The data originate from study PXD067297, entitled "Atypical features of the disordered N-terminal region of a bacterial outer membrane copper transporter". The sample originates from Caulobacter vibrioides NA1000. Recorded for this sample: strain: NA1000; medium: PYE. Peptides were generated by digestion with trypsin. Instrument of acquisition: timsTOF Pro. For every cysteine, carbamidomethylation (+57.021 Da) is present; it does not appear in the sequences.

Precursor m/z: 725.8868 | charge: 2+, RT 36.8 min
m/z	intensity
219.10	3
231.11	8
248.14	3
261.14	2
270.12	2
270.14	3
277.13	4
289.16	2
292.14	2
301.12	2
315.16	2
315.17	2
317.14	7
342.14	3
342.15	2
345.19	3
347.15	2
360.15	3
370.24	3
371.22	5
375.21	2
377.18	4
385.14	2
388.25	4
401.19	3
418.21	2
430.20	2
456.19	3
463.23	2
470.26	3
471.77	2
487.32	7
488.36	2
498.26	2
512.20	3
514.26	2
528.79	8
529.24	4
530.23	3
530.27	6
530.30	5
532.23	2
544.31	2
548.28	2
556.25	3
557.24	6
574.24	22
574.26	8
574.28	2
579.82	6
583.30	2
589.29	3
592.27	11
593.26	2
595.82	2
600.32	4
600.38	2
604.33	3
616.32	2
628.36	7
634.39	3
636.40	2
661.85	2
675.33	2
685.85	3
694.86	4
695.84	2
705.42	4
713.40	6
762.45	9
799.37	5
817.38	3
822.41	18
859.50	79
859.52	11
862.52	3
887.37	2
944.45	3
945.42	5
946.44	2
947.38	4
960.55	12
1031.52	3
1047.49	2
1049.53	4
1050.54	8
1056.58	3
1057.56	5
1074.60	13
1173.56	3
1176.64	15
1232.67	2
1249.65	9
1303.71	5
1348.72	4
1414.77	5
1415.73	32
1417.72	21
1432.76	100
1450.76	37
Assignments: 388.25 [y3 +QLK], 487.32 [y4 +V], 634.39 [y5 +F], 705.42 [y6 +A], 762.45 [y7 +G], 859.50 [y8 +P], 960.55 [y9 +T], 1074.60 [y10 +N], 661.85 [y12++ +FT], 377.18 [b3 +QFT], 592.27 [b5 +NT], 817.38 [b8 +PGA], 371.22 [y3-NH3], 471.77 [y9-H2O++], 1056.58 [y10-H2O], 1057.56 [y10-NH3], 528.79 [y10-H2O++], 579.82 [y11-NH3++], 574.26 [b5-H2O], 799.37 [b8-H2O], 946.44 [b9-H2O], 1173.56 [b11-H2O], 248.14 [a2], 1450.76 [parent], 317.14 [internal TNT]
What it could be:
1. QFTNTPGAFVQLK, probability 99%
PTMs: none
Chemical formula: C67H103N17O19
Calculated mass: 1449.7616 Da
Error: -1.8 ppm
Explained intensity: 36%
Bonds covered: 9 of 12
From protein: ATP synthase subunit beta (atpD, Q9A2V9)
Measured neutral mass: 1449.759 Da